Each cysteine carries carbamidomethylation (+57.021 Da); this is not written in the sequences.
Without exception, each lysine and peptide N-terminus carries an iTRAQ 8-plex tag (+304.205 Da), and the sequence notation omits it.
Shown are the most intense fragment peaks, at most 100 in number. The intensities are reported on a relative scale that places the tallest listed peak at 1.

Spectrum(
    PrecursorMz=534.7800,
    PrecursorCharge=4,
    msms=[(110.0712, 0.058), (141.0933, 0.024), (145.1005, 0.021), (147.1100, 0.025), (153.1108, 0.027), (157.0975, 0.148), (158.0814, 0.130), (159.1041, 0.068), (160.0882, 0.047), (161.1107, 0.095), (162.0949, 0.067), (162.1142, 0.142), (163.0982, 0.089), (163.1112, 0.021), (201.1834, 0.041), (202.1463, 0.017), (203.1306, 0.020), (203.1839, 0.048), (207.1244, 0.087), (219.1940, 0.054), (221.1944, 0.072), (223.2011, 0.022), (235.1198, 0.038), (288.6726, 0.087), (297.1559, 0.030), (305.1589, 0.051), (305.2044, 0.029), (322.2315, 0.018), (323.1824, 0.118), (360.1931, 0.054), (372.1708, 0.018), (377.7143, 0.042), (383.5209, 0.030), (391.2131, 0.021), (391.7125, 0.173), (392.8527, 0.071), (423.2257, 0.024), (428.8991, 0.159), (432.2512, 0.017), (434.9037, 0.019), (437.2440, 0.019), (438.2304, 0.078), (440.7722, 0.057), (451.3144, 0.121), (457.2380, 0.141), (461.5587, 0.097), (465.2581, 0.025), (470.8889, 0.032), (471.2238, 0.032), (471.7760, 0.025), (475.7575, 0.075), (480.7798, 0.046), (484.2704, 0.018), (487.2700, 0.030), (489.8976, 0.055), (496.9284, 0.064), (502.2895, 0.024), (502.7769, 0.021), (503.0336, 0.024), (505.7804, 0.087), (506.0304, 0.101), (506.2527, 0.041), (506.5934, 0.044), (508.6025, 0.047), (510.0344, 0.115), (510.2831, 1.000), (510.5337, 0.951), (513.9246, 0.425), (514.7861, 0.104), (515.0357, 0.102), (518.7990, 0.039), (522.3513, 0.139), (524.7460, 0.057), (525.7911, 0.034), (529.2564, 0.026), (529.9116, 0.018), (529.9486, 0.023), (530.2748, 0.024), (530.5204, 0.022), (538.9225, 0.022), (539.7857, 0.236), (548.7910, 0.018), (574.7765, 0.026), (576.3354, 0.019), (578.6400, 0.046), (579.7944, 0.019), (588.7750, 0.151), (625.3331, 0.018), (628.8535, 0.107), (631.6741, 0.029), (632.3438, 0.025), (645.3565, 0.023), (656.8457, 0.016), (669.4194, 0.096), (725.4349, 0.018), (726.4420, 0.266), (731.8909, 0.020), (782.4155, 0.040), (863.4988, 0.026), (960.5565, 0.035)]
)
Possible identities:
#1 RDS[+79.9663]HPAQPHGFAK (prob. 0.99)
Mods: phosphorylation on S3 | Chemical formula: C77[13C]14H143N28[15N]2O27P | Precursor mass error: +1.0 ppm | Intensity explained: 54% | Bonds covered: 10 of 12 | Neutral mass: 2135.091 Da | Order taken from the database: R1-D2, P5-A6
Labelled peaks:
m/z 451.3144: y1
m/z 522.3513: y2
m/z 669.4194: y3
m/z 726.4420: y4
m/z 863.4988: y5
m/z 432.2512: y5^2
m/z 960.5565: y6
m/z 480.7798: y6^2
m/z 628.8535: y9^2
m/z 465.2581: y10^3
m/z 576.3354: b2
m/z 288.6726: b2^2
m/z 372.1708: b3^2
m/z 524.7460: b6^2
m/z 588.7750: b7^2
m/z 392.8527: b7^3
m/z 470.8889: b9^3
m/z 489.8976: b10^3
m/z 538.9225: b11^3
m/z 731.8909: y11-98^2
m/z 645.3565: b3-98
m/z 323.1824: b3-98^2
m/z 782.4155: b4-98
m/z 391.7125: b4-98^2
m/z 475.7575: b6-98^2
m/z 539.7857: b7-98^2
m/z 656.8457: b9-98^2
m/z 510.2831: prec-98^4
m/z 530.2748: prec-18^4
m/z 530.5204: prec-17^4
m/z 207.1244: internal-HP-28
m/z 235.1198: internal-HP
m/z 297.1559: internal-PAQ
m/z 110.0712: immonium H
m/z 471.2238: b9^3 isotope
m/z 510.5337: prec-98^4 isotope

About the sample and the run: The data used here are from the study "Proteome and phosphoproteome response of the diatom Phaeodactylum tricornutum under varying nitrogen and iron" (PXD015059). Source organism: Phaeodactylum tricornutum. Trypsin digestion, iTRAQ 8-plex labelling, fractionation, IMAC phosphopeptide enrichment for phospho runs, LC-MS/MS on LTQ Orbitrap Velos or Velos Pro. Experimental condition: material: cells; fraction: fraction 1. Note that the instrument was LTQ Orbitrap Velos.